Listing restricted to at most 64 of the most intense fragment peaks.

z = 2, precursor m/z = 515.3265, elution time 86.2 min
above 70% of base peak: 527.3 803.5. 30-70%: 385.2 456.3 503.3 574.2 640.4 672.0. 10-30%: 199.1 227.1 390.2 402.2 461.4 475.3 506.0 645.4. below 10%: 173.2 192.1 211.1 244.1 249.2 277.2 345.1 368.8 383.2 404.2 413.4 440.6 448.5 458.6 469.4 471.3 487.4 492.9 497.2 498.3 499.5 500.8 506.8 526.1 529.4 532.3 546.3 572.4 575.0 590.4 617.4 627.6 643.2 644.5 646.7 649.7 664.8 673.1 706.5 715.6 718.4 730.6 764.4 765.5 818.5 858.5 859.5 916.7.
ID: ILYLAAPIR (confident, 99%)
Mods: none; Matched intensity: 76%; Bond coverage: 6 of 8; Residues whose order the peaks leave open: P7-R9
Peak identities:
y3 +PIR: 385.2
y4 +A: 456.3
y5 +A: 527.3
y6 +L: 640.4
y7 +Y: 803.5
y7++: 402.2
y8 +L: 916.7
b2 +IL: 227.1
b3 +Y: 390.2
b4 +L: 503.3
b5 +A: 574.2
b6 +A: 645.4
a2: 199.1
a4: 475.3
a5: 546.3
a6: 617.4
precursor-H2O++: 506.0

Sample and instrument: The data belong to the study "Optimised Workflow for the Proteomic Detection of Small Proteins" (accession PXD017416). The sample was obtained from Bacillus subtilis subsp. subtilis str. 168. Conditions of this sample: strain: 168 trp+; material: cells; extract: trypsin digest; method: LTQ Orbitrap Elite, CID. The proteins underwent trypsin digestion. The fragments were produced by CID. Fragments were measured at unit resolution, so match them within 0.5 m/z.